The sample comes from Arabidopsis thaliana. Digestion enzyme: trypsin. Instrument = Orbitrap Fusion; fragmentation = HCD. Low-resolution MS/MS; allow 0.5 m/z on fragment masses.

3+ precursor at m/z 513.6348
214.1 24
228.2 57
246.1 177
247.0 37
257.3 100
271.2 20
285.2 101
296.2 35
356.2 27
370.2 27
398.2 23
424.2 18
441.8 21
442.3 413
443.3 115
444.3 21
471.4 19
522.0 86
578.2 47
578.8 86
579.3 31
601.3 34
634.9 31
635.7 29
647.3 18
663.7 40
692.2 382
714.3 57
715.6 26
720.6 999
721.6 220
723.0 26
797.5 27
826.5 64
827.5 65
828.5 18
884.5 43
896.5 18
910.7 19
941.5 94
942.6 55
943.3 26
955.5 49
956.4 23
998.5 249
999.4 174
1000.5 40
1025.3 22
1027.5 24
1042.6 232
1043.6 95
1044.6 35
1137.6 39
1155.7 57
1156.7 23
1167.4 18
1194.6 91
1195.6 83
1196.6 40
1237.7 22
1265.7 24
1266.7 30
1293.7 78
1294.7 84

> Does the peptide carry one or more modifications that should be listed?
No.

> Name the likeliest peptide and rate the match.
VGGGLISELRDPVVK
Confidence: 0.99

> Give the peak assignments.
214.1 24 b(3)
228.2 57 y(2)-H2O
246.1 177 y(2)
247.0 37 n/a
257.3 100 n/a
271.2 20 b(4)
285.2 101 n/a
296.2 35 n/a
356.2 27 a(5)
370.2 27 n/a
398.2 23 n/a
424.2 18 y(4)-H2O
441.8 21 n/a
442.3 413 y(4)
443.3 115 y(4)+i
444.3 21 n/a
471.4 19 n/a
522.0 86 y(9)^2
578.2 47 n/a
578.8 86 y(10)^2
579.3 31 n/a
601.3 34 n/a
634.9 31 y(11)^2
635.7 29 n/a
647.3 18 n/a
663.7 40 n/a
692.2 382 y(13)^2
714.3 57 n/a
715.6 26 n/a
720.6 999 y(14)^2
721.6 220 n/a
723.0 26 n/a
797.5 27 n/a
826.5 64 n/a
827.5 65 n/a
828.5 18 n/a
884.5 43 n/a
896.5 18 n/a
910.7 19 n/a
941.5 94 n/a
942.6 55 n/a
943.3 26 n/a
955.5 49 y(8)
956.4 23 y(8)+i
998.5 249 n/a
999.4 174 n/a
1000.5 40 n/a
1025.3 22 n/a
1027.5 24 n/a
1042.6 232 y(9)
1043.6 95 y(9)+i
1044.6 35 n/a
1137.6 39 n/a
1155.7 57 y(10)
1156.7 23 y(10)+i
1167.4 18 n/a
1194.6 91 b(12)
1195.6 83 b(12)+i
1196.6 40 n/a
1237.7 22 n/a
1265.7 24 n/a
1266.7 30 n/a
1293.7 78 b(13)
1294.7 84 n/a

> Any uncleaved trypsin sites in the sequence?
1, after R10.

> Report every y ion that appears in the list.
y2, y4, y8, y9, y10, y11, y13 and y14.